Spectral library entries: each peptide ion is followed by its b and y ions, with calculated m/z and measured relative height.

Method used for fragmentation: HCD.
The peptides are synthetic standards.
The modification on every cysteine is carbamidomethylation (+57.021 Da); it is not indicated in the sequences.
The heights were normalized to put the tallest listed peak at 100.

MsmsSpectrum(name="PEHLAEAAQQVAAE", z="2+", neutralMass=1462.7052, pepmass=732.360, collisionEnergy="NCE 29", productMz=np.array([148.060, 219.098, 227.103, 290.135, 364.162, 374.685, 389.203, 410.203, 474.233, 477.246, 517.262, 538.262, 548.283, 587.796, 623.315, 658.833, 677.325, 748.362, 819.400, 947.458, 1075.517, 1174.585, 1245.622]), h=np.array([21, 25, 2, 11, 6, 5, 6, 9, 32, 8, 4, 100, 12, 38, 16, 2, 21, 21, 29, 27, 31, 15, 8]), ann=["y1", "y2", "b2", "y3", "b3", "b7^2", "y4", "b8^2", "b9^2", "b4", "y5", "b10^2", "b5", "b11^2", "b12^2", "b13^2", "b6", "b7", "b8", "b9", "b10", "b11", "b12"])

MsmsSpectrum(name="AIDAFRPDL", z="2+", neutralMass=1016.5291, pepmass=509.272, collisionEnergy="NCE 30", productMz=np.array([185.128, 300.155, 344.182, 371.193, 500.283, 647.351, 674.362, 718.388, 833.415, 946.499]), h=np.array([22, 12, 5, 2, 5, 17, 3, 20, 100, 1]), ann=["b2", "b3", "y3", "b4", "y4", "y5", "b6", "y6", "y7", "y8"])

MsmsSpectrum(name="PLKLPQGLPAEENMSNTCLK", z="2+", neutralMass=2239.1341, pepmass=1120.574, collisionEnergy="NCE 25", productMz=np.array([211.144, 339.239, 420.228, 452.323, 521.275, 635.318, 677.434, 722.350, 734.456, 847.540, 853.391, 894.916, 951.458, 967.434, 990.979, 1015.506, 1015.630, 1047.522, 1072.048, 1096.476, 1144.672, 1225.519, 1273.715, 1296.556, 1387.758, 1393.609, 1506.693, 1518.798, 1563.714, 1691.773, 1719.873, 1788.825, 1901.910]), h=np.array([9, 37, 3, 100, 5, 2, 9, 8, 7, 54, 4, 35, 18, 5, 4, 22, 2, 7, 7, 9, 3, 5, 3, 3, 2, 83, 6, 4, 13, 3, 2, 100, 8]), ann=["b2", "b3", "y3", "b4", "y4", "y5", "b6", "y6", "b7", "b8", "y7", "y16^2", "y17^2", "y8", "b18^2", "y18^2", "b10", "b19^2", "y19^2", "y9", "b11", "y10", "b12", "y11", "b13", "y12", "y13", "b14", "y14", "y15", "b16", "y16", "y17"])

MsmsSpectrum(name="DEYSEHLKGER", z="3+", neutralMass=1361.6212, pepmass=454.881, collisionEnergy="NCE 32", productMz=np.array([175.119, 245.077, 301.685, 361.183, 370.214, 434.735, 478.251, 489.278, 559.783, 602.362, 624.304, 739.421, 868.464, 955.496]), h=np.array([8, 23, 2, 17, 34, 10, 70, 24, 100, 22, 3, 10, 4, 3]), ann=["y1", "b2", "y5^2", "y3", "y6^2", "y7^2", "y8^2", "y4", "y9^2", "y5", "y10^2", "y6", "y7", "y8"])

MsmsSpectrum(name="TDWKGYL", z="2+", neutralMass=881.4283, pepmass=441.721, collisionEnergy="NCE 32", productMz=np.array([132.102, 217.082, 295.165, 403.161, 480.282, 588.278, 666.361, 751.341, 781.388]), h=np.array([82, 72, 13, 9, 100, 17, 68, 13, 31]), ann=["y1", "b2", "y2", "b3", "y4", "b5", "y5", "b6", "y6"])

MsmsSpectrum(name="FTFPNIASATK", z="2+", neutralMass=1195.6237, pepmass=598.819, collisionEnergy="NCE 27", productMz=np.array([147.113, 248.160, 249.123, 396.192, 401.227, 406.230, 474.761, 477.267, 704.394, 801.446, 948.515, 1049.563]), h=np.array([1, 1, 25, 1, 32, 4, 63, 8, 8, 100, 36, 7]), ann=["y1", "y2", "b2", "b3", "y8^2", "y4", "y9^2", "y5", "y7", "y8", "y9", "y10"])